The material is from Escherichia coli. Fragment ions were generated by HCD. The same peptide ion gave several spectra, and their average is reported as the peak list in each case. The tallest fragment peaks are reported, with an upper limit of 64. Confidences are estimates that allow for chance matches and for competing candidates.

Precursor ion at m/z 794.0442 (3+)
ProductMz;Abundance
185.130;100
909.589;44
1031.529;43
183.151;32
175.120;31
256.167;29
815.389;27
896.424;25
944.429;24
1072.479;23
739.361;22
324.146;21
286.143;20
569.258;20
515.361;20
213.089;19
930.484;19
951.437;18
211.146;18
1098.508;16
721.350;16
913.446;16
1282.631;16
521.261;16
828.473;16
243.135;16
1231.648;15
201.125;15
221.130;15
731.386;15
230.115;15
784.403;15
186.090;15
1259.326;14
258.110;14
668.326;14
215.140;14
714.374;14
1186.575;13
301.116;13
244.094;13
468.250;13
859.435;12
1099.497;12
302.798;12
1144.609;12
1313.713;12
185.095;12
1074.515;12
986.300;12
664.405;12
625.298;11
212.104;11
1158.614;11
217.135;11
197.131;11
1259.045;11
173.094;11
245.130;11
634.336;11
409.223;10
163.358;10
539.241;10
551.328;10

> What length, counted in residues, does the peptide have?
Its length is 19 residues.

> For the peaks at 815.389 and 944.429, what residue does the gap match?
Observed difference: 129.040. Matching residue: glutamate (E). Residue mass: 129.043.

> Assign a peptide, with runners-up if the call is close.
{"HWSQLSPDFPLQEFVC(cam)YAR": 0.99}

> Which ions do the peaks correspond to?
y1+ at 175.120, b2+ at 324.146, y3+ at 409.223, internal PLQE at 468.250, b4+ at 539.241, y4+ at 569.258, y5+ at 668.326, b6-H2O+ at 721.350, b6+ at 739.361, y6+ at 815.389, y7+ at 944.429, b8+ at 951.437, y8+ at 1072.479, b9+ at 1098.508, b9+ 13C at 1099.497, y10+ at 1282.631

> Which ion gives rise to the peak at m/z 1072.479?
m/z 1072.479 represents y8+, namely the last 8 residues (QEFVCYAR), charge 1+.

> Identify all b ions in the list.
b2, b4, b6, b8 and b9.